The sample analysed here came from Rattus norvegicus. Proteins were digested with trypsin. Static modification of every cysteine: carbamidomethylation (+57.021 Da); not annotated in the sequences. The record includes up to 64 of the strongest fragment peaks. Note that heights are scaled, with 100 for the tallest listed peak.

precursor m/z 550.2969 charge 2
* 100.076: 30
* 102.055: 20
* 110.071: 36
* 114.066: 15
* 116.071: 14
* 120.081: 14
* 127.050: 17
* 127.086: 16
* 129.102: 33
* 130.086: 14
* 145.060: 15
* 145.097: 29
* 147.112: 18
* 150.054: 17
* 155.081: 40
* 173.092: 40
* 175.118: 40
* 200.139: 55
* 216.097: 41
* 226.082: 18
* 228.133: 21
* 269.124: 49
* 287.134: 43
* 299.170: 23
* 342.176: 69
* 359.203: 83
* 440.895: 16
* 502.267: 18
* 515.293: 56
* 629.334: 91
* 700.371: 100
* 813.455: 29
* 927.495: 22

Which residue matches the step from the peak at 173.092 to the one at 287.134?
The match is asparagine (N): gap 114.042, residue mass 114.043.

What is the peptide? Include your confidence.
ATNLANGVPSR
Probability correct: 99%
Next best: none close

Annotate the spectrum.
175.118 is y1 | 359.203 is y3 | 515.293 is y5 | 629.334 is y6 | 700.371 is y7 | 813.455 is y8 | 927.495 is y9 | 173.092 is b2 | 287.134 is b3 | 342.176 is y3-NH3 | 155.081 is b2-H2O | 269.124 is b3-H2O | 145.097 is a2 | 200.139 is NL-CO internal | 216.097 is TN internal | 228.133 is NL internal | 299.170 is NLA internal

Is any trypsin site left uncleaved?
None.